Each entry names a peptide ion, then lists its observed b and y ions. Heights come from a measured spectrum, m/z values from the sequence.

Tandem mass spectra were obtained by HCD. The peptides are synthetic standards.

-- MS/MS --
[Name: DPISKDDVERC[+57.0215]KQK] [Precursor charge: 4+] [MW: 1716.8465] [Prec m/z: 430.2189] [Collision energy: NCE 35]
Mass | int | assignment
:-: | :-: | :-:
147.1128 | 31 | y1
213.0870 | 18 | b2
271.1526 | 7 | b5++
275.1714 | 9 | y2
316.5079 | 8 | y7+++
326.1711 | 3 | b3
328.6661 | 5 | b6++
360.2027 | 6 | y5++
393.1925 | 8 | y9+++
424.7240 | 24 | y6++
435.8908 | 10 | y10+++
464.9015 | 65 | y11+++
474.2582 | 36 | y7++
502.5962 | 35 | y12+++
531.7717 | 28 | y8++
534.9471 | 12 | y13+++
589.2852 | 88 | y9++
653.3326 | 36 | y10++
656.3250 | 4 | b6
696.8486 | 100 | y11++
719.3981 | 4 | y5
753.3907 | 11 | y12++
848.4407 | 5 | y6
1062.5360 | 3 | y8
1177.5630 | 5 | y9

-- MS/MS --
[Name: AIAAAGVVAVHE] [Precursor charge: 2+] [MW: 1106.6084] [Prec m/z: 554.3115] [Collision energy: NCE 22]
Mass | int | assignment
:-: | :-: | :-:
148.0604 | 16 | y1
185.1284 | 16 | b2
256.1656 | 13 | b3
285.1194 | 4 | y2
327.2027 | 12 | b4
384.1878 | 2 | y3
398.2398 | 11 | b5
455.2249 | 5 | y4
462.2509 | 6 | y10++
480.7849 | 1 | b11++
518.7929 | 1 | y11++
554.2933 | 100 | y5
653.3617 | 5 | y6
710.3832 | 26 | y7
781.4203 | 15 | y8
852.4574 | 9 | y9
923.4945 | 21 | y10

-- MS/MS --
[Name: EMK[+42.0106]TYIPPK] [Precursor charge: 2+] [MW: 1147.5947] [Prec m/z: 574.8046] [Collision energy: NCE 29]
Mass | int | assignment
:-: | :-: | :-:
147.1128 | 4 | y1
244.1656 | 15 | y2
261.0904 | 1 | b2
341.2183 | 100 | y3
431.1959 | 4 | b3
444.7631 | 4 | y7++
454.3024 | 4 | y4
510.2834 | 2 | y8++
617.3657 | 4 | y5
695.3069 | 1 | b5
718.4134 | 16 | y6
808.3909 | 1 | b6
888.5189 | 7 | y7

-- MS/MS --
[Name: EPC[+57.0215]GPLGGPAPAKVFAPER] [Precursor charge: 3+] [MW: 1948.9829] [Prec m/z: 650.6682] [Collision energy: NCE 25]
Mass | int | assignment
:-: | :-: | :-:
175.1190 | 2 | y1
387.1333 | 1 | b3
401.2143 | 4 | y3
423.7452 | 3 | y7++
472.2514 | 5 | y4
507.7902 | 17 | y9++
591.8351 | 9 | y11++
619.3198 | 14 | y5
620.3458 | 22 | y12++
648.8566 | 100 | y13++
705.3986 | 9 | y14++
718.3882 | 9 | y6
753.9250 | 38 | y15++
782.4357 | 37 | y16++
846.4832 | 1 | y7
862.4510 | 11 | y17++
936.4244 | 2 | b10
1014.5731 | 4 | y9

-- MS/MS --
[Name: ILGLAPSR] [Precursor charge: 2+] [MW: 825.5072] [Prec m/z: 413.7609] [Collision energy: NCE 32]
Mass | int | assignment
:-: | :-: | :-:
175.1190 | 8 | y1
227.1754 | 13 | b2
284.1969 | 9 | b3
359.2037 | 14 | y3
430.2408 | 16 | y4
543.3250 | 6 | y5
600.3464 | 100 | y6
713.4304 | 25 | y7

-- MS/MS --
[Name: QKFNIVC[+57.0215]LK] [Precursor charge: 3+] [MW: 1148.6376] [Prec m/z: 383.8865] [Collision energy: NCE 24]
Mass | int | assignment
:-: | :-: | :-:
147.1128 | 11 | y1
260.1516 | 5 | y4++
260.1969 | 15 | y2
316.6936 | 3 | y5++
404.2292 | 3 | b3
420.2275 | 77 | y3
511.2968 | 8 | y8++
518.2722 | 11 | b4
519.2960 | 100 | y4
631.3562 | 5 | b5
632.3800 | 12 | y5
746.4229 | 11 | y6
893.4913 | 9 | y7

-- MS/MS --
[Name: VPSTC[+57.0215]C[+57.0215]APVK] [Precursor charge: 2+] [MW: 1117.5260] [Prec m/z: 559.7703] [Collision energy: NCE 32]
Mass | int | assignment
:-: | :-: | :-:
147.1128 | 6 | y1
197.1284 | 7 | b2
284.1605 | 1 | b3
343.2340 | 10 | y3
367.6698 | 1 | y6++
414.2711 | 3 | y4
418.1937 | 2 | y7++
510.2361 | 100 | y9++
574.3018 | 5 | y5
734.3324 | 9 | y6
776.3066 | 3 | b7
835.3801 | 15 | y7
873.3593 | 3 | b8
922.4121 | 36 | y8
1019.4648 | 12 | y9

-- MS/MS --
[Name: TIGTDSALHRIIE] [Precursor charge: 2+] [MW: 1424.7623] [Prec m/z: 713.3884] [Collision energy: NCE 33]
Mass | int | assignment
:-: | :-: | :-:
148.0604 | 48 | y1
215.1390 | 77 | b2
261.1445 | 17 | y2
272.1605 | 16 | b3
469.7745 | 9 | y8++
526.7778 | 21 | b10++
527.2880 | 9 | y9++
530.3297 | 23 | y4
583.3198 | 13 | b11++
606.3226 | 37 | y11++
639.8619 | 12 | b12++
662.8646 | 7 | y12++
667.3886 | 43 | y5
780.4727 | 28 | y6
851.5098 | 18 | y7
938.5418 | 43 | y8
1053.5687 | 38 | y9
1154.6165 | 15 | y10
1211.6378 | 100 | y11

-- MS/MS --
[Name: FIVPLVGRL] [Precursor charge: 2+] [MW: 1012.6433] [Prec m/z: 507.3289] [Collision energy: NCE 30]
Mass | int | assignment
:-: | :-: | :-:
132.1019 | 1 | y1
261.1598 | 64 | b2
327.7185 | 41 | y6++
345.2245 | 3 | y3
360.2282 | 5 | b3
377.2527 | 9 | y7++
444.2929 | 10 | y4
557.3770 | 7 | y5
654.4297 | 100 | y6
753.4981 | 23 | y7

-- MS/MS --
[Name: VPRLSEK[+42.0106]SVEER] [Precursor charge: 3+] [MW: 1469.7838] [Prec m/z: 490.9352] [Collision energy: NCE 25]
Mass | int | assignment
:-: | :-: | :-:
175.1190 | 4 | y1
266.6399 | 4 | y4++
304.1616 | 12 | y2
310.1559 | 3 | y5++
341.6978 | 3 | b6++
395.2087 | 11 | y6++
426.7505 | 18 | b7++
433.2041 | 30 | y3
470.2665 | 11 | b8++
532.2725 | 22 | y4
553.3456 | 4 | b5
584.3220 | 3 | b10++
619.3046 | 55 | y5
637.8386 | 10 | y10++
682.3882 | 12 | b6
686.3650 | 100 | y11++
789.4101 | 5 | y6
852.4938 | 7 | b7
939.5258 | 6 | b8

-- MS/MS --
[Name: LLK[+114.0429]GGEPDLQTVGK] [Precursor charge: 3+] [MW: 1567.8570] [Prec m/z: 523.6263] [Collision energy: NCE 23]
Mass | int | assignment
:-: | :-: | :-:
147.1128 | 1 | y1
204.1343 | 7 | y2
227.1754 | 11 | b2
303.2027 | 2 | y3
323.2001 | 3 | y6++
356.7030 | 10 | b6++
404.2504 | 9 | y4
405.2294 | 2 | b7++
429.2400 | 100 | y8++
462.7429 | 6 | b8++
469.3133 | 5 | b3
519.2849 | 4 | b9++
532.3090 | 15 | y5
583.3562 | 2 | b5
633.8381 | 1 | b11++
645.3930 | 13 | y6
671.8517 | 46 | y12++
712.3988 | 42 | b6
728.3937 | 11 | y13++
760.4199 | 10 | y7
857.4727 | 22 | y8
924.4785 | 8 | b8
1037.5626 | 2 | b9
1100.5582 | 1 | y11

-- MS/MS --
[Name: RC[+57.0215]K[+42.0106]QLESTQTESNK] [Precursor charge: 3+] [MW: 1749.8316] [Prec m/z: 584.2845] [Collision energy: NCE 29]
Mass | int | assignment
:-: | :-: | :-:
147.1128 | 6 | y1
244.1259 | 12 | b3++
261.1557 | 7 | y2
308.1552 | 55 | b4++
317.1390 | 5 | b2
348.1878 | 18 | y3
353.6719 | 2 | y6++
364.6972 | 19 | b5++
404.1958 | 3 | y7++
429.2185 | 9 | b6++
472.7346 | 4 | b7++
477.2303 | 11 | y4
487.2446 | 29 | b3
578.2780 | 47 | y5
615.3032 | 100 | b4
637.8115 | 2 | b10++
706.3366 | 20 | y6
728.3872 | 45 | b5
807.3843 | 19 | y7
857.4298 | 29 | b6
894.4163 | 59 | y8
944.4619 | 9 | b7
1023.4589 | 23 | y9
1045.5095 | 4 | b8
1136.5430 | 4 | y10